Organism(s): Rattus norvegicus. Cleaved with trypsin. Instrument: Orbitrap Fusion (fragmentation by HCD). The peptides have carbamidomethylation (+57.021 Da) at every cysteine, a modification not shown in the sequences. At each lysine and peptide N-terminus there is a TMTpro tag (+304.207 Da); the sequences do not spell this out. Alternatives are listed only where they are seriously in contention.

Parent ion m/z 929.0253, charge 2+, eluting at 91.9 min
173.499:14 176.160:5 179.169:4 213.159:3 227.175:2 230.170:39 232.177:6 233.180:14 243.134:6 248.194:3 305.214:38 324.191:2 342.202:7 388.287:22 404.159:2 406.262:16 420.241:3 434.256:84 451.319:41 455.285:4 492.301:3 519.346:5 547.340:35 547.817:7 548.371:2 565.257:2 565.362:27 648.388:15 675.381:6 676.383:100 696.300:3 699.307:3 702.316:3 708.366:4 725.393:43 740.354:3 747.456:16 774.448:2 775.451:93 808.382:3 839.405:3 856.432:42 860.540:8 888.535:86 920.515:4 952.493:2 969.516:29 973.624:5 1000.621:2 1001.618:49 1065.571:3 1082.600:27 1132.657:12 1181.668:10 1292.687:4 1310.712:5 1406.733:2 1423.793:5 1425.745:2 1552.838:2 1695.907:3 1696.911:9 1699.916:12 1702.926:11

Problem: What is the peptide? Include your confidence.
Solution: ELEVLLMCNK (99%)

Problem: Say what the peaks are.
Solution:
  676.383 b3
  775.451 b4
  888.535 b5
  434.256 b1
  1001.618 b6
  725.393 y3
  856.432 y4
  451.319 y1
  305.214 cleaved tag
  547.340 b2
  969.516 y5
  565.362 y2
  1082.600 y6
  406.262 a1
  747.456 a4
  648.388 a3
  1132.657 b7
  1181.668 y7
  860.540 a5
  342.202 internal LEV
  243.134 internal LE
  519.346 a2
  1423.793 y9
  1310.712 y8
  973.624 a6
  455.285 internal LEVL
  1292.687 b8
  920.515 prec-NH3^2
  708.366 y3-NH3
  839.405 y4-NH3
  1065.571 y6-NH3
  213.159 internal VL
  952.493 y5-NH3
  324.191 internal LEV-H2O
  227.175 internal LL
  1406.733 b9

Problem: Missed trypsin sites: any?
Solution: No site was missed.

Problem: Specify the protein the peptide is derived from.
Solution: Large ribosomal subunit protein eL32 (Rpl32, P62912), residues 84 to 93 (other genes whose proteins hold it: 4).

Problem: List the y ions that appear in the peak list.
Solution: y1, y2, y3, y4, y5, y6, y7, y8 and y9.

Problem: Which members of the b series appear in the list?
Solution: b1, b2, b3, b4, b5, b6, b7, b8 and b9.